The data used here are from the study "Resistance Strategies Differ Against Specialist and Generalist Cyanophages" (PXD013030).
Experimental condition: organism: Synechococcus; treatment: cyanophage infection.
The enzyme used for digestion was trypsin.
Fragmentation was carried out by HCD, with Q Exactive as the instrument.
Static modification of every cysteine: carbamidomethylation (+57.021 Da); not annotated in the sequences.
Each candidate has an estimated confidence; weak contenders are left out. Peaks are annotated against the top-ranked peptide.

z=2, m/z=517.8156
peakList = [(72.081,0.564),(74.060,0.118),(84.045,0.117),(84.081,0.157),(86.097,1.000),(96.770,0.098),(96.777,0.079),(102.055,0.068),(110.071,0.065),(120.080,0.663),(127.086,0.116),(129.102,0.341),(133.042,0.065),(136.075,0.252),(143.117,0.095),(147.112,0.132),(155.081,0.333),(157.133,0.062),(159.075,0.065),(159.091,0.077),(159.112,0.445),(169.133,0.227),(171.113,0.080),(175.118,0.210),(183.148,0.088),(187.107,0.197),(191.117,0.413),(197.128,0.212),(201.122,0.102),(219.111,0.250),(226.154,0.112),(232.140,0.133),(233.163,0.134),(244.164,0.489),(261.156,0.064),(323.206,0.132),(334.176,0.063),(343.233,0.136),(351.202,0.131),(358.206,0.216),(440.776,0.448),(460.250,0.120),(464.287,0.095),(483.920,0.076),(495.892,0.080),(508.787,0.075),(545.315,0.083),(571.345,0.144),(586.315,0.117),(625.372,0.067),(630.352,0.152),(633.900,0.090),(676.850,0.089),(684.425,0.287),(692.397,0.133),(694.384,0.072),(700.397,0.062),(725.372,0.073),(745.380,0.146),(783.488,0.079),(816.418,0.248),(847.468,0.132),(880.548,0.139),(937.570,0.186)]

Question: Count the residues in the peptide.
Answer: 10 residues in total.

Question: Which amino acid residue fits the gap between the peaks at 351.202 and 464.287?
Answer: That is a gap of 113.085, so it matches leucine or isoleucine (L/I) (residue mass 113.084).

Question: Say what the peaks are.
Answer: V immonium at 72.08 | K-NH3 immonium at 84.08 | L/I immonium at 86.10 | a2 at 127.09 | y1-H2O at 129.10 | y1 at 147.11 | b2 at 155.08 | y2-H2O at 226.15 | y2 at 244.16 | a4 at 323.21 | y3 at 343.23 | b4 at 351.20 | y8²⁺ at 440.78 | b5 at 464.29 | y5 at 571.35 | y6 at 684.43 | b7 at 692.40 | y7 at 783.49 | y8 at 880.55 | y9 at 937.57

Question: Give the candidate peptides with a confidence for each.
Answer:
1. PGPVLIDVPK | 95%

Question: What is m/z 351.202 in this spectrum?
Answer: The m/z 351.202 peak is b4, meaning the first 4 residues (PGPV), charge 1+.